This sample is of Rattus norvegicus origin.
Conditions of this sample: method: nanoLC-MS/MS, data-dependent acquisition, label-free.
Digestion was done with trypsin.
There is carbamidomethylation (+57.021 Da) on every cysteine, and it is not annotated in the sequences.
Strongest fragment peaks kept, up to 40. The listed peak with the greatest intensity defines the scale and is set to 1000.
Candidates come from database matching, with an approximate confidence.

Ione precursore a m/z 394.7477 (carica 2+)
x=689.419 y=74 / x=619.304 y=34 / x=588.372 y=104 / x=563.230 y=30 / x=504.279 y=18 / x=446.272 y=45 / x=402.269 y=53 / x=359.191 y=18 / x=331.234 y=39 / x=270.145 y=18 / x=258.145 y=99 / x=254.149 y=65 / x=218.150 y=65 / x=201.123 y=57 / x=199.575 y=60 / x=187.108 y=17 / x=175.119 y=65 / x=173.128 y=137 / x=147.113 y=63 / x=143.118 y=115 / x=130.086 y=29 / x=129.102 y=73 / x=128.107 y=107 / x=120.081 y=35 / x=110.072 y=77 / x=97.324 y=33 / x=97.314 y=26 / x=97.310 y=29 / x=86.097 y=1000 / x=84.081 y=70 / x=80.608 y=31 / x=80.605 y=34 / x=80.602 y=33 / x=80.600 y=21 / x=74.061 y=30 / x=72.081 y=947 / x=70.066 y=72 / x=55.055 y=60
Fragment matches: 147.113: y1 +K, 218.150: y2 +A, 331.234: y3 +L, 402.269: y4 +A, 588.372: y6 +SV, 689.419: y7 +T, 201.123: b2 +VT, 129.102: y1-H2O, 130.086: y1-NH3, 270.145: b3-H2O, 173.128: a2, 187.108: internal-SV, 258.145: internal-SVA, 359.191: internal-TSVA, 72.081: immonium V, 74.061: immonium T, 84.081: immonium K-NH3, 86.097: immonium L/I
Peptide: VTSVALAK, firm, 99%
Mods: none; Elemental formula: C35H65N9O11; Calculated mass: 787.4804 Da; Precursor error: +0.6 ppm; Backbone bonds with an ion: 6 of 7; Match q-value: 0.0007; Neutral mass: 787.481 Da